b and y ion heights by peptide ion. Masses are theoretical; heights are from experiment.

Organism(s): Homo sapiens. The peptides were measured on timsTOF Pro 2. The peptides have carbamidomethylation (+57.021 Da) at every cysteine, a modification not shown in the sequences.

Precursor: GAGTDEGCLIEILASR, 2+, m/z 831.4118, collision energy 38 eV
262.15;95 (y2) | 333.19;7 (y3) | 402.16;82 (b5) | 446.27;74 (y4) | 531.20;84 (b6)
559.36;54 (y5) | 688.40;100 (y6) | 748.26;92 (b8) | 801.48;84 (y7) | 861.34;79 (b9)
914.57;62 (y8) | 974.42;16 (b10) | 1074.60;76 (y9) | 1103.47;76 (b11) | 1131.62;9 (y10)
1216.55;29 (b12) | 1260.66;7 (y11) | 1329.64;7 (b13) | 1375.69;35 (y12) | 1476.74;44 (y13)

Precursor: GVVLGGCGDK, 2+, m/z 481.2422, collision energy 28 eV
319.16;63 (y3) | 369.25;67 (b4) | 479.19;29 (y4) | 536.21;99 (y5) | 593.23;52 (y6)
706.32;100 (y7) | 805.39;21 (y8) | 815.37;64 (b9)

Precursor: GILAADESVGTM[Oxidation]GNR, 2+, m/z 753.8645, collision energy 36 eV
284.20;100 (b3) | 346.18;45 (y3) | 355.23;72 (b4) | 426.27;56 (b5) | 493.22;50 (y4)
541.30;47 (b6) | 651.29;74 (y6) | 670.34;46 (b7) | 750.36;47 (y7) | 757.37;71 (b8)
837.39;67 (y8) | 856.44;40 (b9) | 966.43;26 (y9) | 1014.51;45 (b11) | 1081.46;41 (y10)
1152.49;76 (y11) | 1223.53;12 (y12) | 1336.62;55 (y13)

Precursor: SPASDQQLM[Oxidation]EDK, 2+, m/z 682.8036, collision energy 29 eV
256.13;80 (b3) | 391.18;62 (y3) | 458.19;38 (b5) | 538.22;56 (y4) | 651.30;100 (y5)
714.31;76 (b7) | 779.36;72 (y6) | 827.39;63 (b8) | 907.42;69 (y7) | 1022.45;82 (y8)
1103.47;23 (b10) | 1109.48;80 (y9) | 1180.52;45 (y10) | 1218.49;54 (b11) | 1277.57;68 (y11)